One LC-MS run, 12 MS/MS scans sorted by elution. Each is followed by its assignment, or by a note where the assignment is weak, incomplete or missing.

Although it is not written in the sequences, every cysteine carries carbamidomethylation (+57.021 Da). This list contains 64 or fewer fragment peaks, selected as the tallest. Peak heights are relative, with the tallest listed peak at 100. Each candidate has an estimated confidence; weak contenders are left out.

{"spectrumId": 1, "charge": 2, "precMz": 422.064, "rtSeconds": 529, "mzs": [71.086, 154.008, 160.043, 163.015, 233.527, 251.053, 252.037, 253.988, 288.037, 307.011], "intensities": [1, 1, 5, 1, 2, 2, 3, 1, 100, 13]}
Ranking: no confident match
Neutral mass: 842.113 Da

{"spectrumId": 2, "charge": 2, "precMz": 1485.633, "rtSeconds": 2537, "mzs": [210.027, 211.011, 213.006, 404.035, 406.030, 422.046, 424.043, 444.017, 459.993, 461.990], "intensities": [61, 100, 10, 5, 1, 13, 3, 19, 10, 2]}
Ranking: no peptide assigned
Neutral mass: 2969.251 Da

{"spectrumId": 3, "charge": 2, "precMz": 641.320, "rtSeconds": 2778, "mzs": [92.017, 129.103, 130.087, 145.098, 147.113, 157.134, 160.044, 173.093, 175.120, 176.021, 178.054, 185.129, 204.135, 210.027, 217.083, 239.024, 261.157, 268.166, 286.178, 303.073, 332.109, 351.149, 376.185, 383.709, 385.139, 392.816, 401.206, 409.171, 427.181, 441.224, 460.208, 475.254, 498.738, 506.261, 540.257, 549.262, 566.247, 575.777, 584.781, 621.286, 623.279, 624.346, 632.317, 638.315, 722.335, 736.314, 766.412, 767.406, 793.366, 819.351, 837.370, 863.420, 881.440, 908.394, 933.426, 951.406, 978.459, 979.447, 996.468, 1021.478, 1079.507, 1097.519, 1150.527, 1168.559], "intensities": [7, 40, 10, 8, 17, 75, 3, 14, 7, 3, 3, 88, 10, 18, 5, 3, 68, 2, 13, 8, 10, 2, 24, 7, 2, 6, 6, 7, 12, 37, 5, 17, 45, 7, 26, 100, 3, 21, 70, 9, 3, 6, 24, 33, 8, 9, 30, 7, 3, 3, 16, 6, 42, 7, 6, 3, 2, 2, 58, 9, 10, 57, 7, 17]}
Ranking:
* IATAERM[Oxidation]TMNK (uncertain, 50%)
* IATAERMTM[Oxidation]NK (outside chance, 30%)
* none of these (outside chance, 20%)
The peaks do not settle the modification site.
Neutral mass: 1280.625 Da
Ions assigned (best match): y1-H2O at 129.103; y1-NH3 at 130.087; AT-CO internal at 145.098; y1 at 147.113; a2 at 157.134; AT internal at 173.093; b2 at 185.129; y2 at 261.157; b3-H2O at 268.166; b3 at 286.178; y8++ at 498.738; y9-H2O++ at 540.257; y9++ at 549.262; y10-H2O++ at 575.777; y10++ at 584.781; b6-H2O at 624.346; parent-H2O++ at 632.317; y7-NH3 at 908.394; y8-H2O at 978.459; y8-NH3 at 979.447; y8 at 996.468; b9 at 1021.478; y9-H2O at 1079.507; y9 at 1097.519; y10-H2O at 1150.527; y10 at 1168.559

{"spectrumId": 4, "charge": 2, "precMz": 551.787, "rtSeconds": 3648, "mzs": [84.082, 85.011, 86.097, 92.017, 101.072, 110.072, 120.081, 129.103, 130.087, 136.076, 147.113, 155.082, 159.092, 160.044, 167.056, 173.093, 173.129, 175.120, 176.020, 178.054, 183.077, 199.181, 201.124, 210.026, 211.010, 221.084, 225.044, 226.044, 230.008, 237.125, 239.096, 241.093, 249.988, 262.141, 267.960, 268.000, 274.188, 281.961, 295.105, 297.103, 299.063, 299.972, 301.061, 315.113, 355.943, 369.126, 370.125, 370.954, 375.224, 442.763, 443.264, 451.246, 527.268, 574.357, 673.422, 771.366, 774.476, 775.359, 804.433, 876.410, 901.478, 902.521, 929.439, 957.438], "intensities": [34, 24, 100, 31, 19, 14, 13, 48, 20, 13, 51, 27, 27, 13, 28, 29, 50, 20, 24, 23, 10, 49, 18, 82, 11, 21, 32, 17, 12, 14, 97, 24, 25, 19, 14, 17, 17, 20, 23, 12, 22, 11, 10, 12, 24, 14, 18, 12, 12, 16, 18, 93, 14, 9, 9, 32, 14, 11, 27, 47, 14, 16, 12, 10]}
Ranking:
* LITDDEIQR (outside chance, 35%)
* none of these (favoured, 65%)
Neutral mass: 1101.559 Da
Ions assigned: immonium L/I at 86.097; immonium Q at 101.072; y1 at 175.120; a2 at 199.181; y6 at 775.359; y7 at 876.410

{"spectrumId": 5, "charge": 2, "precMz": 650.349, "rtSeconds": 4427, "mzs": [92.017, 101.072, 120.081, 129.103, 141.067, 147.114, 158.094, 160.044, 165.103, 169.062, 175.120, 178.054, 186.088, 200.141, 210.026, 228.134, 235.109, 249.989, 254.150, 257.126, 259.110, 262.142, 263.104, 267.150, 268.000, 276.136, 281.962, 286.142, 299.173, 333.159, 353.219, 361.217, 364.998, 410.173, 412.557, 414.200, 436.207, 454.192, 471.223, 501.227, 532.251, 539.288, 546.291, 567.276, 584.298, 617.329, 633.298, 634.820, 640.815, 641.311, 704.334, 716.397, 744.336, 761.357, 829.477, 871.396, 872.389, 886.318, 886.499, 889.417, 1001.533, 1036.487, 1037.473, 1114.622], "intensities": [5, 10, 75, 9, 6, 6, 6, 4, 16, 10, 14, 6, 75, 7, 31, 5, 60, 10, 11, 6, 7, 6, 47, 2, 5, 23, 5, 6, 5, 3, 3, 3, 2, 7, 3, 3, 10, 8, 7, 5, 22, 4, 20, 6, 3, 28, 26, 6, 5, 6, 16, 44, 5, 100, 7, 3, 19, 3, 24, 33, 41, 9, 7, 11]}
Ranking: not identified
Neutral mass: 1298.683 Da

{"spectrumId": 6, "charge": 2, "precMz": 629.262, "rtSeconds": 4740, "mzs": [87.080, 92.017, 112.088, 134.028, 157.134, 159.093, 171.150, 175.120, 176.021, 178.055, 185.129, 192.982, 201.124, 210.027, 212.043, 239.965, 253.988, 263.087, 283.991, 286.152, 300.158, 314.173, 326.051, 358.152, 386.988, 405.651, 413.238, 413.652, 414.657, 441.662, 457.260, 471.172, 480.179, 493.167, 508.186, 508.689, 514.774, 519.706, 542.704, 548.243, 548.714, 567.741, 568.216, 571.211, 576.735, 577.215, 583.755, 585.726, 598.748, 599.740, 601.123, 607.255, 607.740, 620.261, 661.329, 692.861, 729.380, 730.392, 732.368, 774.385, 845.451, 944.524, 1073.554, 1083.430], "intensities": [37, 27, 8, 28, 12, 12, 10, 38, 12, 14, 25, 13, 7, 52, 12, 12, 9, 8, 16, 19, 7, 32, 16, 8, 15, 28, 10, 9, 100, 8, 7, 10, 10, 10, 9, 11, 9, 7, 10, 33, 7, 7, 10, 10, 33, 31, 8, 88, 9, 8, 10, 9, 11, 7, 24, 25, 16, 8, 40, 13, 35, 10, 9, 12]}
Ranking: no confident match
Neutral mass: 1256.509 Da

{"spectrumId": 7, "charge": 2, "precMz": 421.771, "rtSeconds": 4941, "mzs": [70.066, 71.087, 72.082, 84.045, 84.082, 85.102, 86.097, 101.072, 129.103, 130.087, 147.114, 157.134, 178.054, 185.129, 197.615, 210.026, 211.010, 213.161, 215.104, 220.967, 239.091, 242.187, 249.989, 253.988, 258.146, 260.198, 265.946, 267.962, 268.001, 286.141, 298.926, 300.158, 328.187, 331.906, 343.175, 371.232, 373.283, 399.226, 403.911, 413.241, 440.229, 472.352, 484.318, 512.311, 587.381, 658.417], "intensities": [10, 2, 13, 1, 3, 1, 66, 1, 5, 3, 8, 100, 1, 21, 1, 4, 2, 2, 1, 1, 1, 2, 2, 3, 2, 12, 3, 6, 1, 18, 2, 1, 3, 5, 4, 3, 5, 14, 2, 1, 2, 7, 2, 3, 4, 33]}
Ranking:
* ALADVLLK (uncertain, 50%)
* AIADVLLK (uncertain, 50%)
These differ only by I and L, which have the same mass.
Neutral mass: 841.527 Da
Ions assigned (best match): immonium V at 72.082; immonium K-NH3 at 84.082; immonium L/I at 86.097; y1-H2O at 129.103; y1-NH3 at 130.087; y1 at 147.114; a2 at 157.134; b2 at 185.129; VL internal at 213.161; DV internal at 215.104; y2-H2O at 242.187; y2 at 260.198; ADV internal at 286.141; LAD internal at 300.158; DVL internal at 328.187; y3 at 373.283; LADV internal at 399.226; y4 at 472.352; y5 at 587.381; y6 at 658.417

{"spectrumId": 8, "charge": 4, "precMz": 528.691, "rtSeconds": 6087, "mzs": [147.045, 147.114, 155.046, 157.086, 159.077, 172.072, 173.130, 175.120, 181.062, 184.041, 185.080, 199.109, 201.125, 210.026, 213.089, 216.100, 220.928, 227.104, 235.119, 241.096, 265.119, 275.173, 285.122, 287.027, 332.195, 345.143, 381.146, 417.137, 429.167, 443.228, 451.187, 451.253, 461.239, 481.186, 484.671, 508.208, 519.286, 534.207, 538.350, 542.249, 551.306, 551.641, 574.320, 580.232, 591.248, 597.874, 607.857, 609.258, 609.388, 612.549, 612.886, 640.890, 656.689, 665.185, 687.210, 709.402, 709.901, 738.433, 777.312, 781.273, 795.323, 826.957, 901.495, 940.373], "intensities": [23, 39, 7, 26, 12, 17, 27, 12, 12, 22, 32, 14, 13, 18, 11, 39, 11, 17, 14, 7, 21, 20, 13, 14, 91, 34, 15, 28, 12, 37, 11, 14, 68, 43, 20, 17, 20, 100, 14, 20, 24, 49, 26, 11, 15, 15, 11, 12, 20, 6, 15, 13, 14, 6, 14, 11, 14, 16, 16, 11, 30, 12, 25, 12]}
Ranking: no confident match
Neutral mass: 2110.735 Da

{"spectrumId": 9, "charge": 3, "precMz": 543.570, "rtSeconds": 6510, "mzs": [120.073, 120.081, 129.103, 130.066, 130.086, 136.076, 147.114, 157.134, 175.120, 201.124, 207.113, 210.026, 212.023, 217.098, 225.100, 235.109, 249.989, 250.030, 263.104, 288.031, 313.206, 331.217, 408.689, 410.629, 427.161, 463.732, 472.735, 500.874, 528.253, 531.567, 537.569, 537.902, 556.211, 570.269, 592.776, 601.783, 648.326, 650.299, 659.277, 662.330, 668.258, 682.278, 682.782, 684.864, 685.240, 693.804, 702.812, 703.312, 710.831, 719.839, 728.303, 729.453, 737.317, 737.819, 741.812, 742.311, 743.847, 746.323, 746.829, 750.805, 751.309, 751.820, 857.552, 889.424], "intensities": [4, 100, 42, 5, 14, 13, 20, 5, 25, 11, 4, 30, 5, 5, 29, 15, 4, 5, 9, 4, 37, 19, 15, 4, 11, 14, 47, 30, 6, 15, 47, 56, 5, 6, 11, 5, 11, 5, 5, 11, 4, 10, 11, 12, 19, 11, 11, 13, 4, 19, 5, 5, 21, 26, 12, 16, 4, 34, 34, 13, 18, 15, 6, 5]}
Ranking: none found
Neutral mass: 1627.688 Da

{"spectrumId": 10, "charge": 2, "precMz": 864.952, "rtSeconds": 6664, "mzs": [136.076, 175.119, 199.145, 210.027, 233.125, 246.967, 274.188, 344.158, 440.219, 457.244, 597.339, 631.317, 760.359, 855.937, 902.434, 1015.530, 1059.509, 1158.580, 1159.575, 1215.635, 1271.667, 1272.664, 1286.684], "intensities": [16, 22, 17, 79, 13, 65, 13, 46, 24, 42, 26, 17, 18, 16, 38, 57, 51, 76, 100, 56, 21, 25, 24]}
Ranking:
* TGGNIASILSSMPPEVR (probable, 90%)
Chemical formula: C73H125N21O25S | Explained intensity: 29% | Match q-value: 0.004 | Neutral mass: 1727.889 Da
Ions assigned: y1 at 175.119; y2 at 274.188; y5 at 597.339; parent-H2O++ at 855.937; y8 at 902.434; y9 at 1015.530; y11 at 1215.635; y12 at 1286.684
Likely co-fragmented peptide: TGGQLIVDALEANGVDR, 2+, precursor 864.45. Ions: b4 at 344.158; b5 at 457.244; y6 at 631.317; y7 at 760.359; y10 at 1059.509; y11 at 1158.580; y12 at 1271.667

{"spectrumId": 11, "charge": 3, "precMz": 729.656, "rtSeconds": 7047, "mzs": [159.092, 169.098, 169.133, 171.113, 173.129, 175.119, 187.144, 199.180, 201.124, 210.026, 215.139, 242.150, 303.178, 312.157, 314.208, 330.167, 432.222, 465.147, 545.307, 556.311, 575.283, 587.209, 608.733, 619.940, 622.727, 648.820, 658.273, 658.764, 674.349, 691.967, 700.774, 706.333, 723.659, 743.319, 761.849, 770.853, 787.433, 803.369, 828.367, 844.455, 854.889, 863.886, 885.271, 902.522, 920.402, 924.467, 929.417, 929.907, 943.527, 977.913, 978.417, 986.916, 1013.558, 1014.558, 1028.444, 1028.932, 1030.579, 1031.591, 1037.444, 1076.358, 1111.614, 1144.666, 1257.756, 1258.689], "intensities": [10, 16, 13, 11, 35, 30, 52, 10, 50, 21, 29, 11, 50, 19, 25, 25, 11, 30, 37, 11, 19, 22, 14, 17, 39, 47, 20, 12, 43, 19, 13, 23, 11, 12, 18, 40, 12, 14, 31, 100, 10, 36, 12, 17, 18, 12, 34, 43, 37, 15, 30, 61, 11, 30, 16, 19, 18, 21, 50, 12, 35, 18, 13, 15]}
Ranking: no reliable match
Neutral mass: 2185.946 Da

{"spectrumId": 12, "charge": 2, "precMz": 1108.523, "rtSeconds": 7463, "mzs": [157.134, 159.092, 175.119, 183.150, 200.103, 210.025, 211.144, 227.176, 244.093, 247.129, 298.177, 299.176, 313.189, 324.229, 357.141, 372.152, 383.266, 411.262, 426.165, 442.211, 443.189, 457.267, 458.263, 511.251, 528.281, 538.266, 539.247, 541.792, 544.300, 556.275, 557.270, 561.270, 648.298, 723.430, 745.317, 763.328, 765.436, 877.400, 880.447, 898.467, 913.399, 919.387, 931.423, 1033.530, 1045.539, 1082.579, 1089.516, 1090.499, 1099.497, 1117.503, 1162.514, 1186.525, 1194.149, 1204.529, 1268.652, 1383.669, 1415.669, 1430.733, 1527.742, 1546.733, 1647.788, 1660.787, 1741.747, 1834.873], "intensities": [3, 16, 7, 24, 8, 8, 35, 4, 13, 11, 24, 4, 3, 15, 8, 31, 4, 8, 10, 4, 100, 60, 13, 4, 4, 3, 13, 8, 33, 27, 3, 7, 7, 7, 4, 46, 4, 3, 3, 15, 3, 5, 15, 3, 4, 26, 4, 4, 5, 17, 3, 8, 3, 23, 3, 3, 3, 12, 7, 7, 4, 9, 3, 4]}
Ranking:
* NEQAIPTSGFASDPAWSPLLD (probable, 90%)
Chemical formula: C99H146N24O34 | Explained intensity: 61% | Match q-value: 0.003 | Neutral mass: 2215.031 Da
Ions assigned: immonium W at 159.092; IP-CO internal at 183.150; QA internal at 200.103; IP internal at 211.144; LL internal at 227.176; b2 at 244.093; y2 at 247.129; SPL internal at 298.177; QAI internal at 313.189; PLL internal at 324.229; b3 at 372.152; SPLL internal at 411.262; b4-NH3 at 426.165; PAWS internal at 442.211; b4 at 443.189; y4 at 457.267; a5 at 528.281; b5-H2O at 538.266; b5-NH3 at 539.247; y5 at 544.300; b5 at 556.275; PTSGFA internal at 561.270; y8 at 898.467; y16 at 1660.787
Likely co-fragmented peptide: ALGSNLEDWSGMGTAWTYDADPFDQHVAIR, 3+, precursor 1108.51. Ions: y1 at 175.119; y6 at 723.430; y9 at 1082.579; y12 at 1383.669; y13 at 1546.733; y14 at 1647.788

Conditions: The proteins were cleaved with trypsin. Instrument = Q Exactive.